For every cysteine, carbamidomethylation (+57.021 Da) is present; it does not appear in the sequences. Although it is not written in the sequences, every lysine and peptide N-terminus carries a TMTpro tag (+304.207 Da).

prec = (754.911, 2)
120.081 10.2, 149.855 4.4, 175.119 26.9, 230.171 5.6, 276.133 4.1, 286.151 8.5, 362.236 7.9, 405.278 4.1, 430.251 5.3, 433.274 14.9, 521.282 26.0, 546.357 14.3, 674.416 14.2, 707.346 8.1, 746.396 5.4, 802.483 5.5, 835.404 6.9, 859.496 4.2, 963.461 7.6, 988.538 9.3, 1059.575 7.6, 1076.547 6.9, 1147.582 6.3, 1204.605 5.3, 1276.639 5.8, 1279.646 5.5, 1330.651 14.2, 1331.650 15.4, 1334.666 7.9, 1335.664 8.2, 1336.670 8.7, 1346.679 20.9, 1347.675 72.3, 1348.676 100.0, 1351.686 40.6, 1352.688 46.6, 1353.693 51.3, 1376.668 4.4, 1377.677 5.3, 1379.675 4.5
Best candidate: GALQQGEAFQR
Conf.: 0.99
Next best: -
Mods: only the fixed ones
Elemental formula: C59[13C]7H106N18[15N]2O20
Calculated monoisotopic mass: 1507.8068 Da
Backbone bonds with an ion: 9 of 10
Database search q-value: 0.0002
From protein: Pre-B-cell leukemia transcription factor-interacting protein 1 (PBXIP1, Q96AQ6)
Organism: Homo sapiens
Neutral mass: 1507.807 Da
Residues whose order the peaks leave open: F9-Q10
Peak identities: 120.081 = immonium F, 175.119 = y1, 286.151 = y2-NH3, 362.236 = b1, 405.278 = a2, 433.274 = b2, 521.282 = y4, 546.357 = b3, 674.416 = b4, 707.346 = y6, 746.396 = parent-NH3 2+, 835.404 = y7, 859.496 = b6, 963.461 = y8, 988.538 = b7, 1059.575 = b8, 1076.547 = y9, 1147.582 = y10

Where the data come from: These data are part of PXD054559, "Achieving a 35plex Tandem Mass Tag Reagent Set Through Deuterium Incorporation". The sample comes from Homo sapiens. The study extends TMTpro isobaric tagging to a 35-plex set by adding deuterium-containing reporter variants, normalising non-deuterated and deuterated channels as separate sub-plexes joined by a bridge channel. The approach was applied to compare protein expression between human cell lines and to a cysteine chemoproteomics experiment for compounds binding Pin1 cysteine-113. Recorded for this sample: material: cells. Proteins were cut into peptides with trypsin. Fragmentation was done with HCD.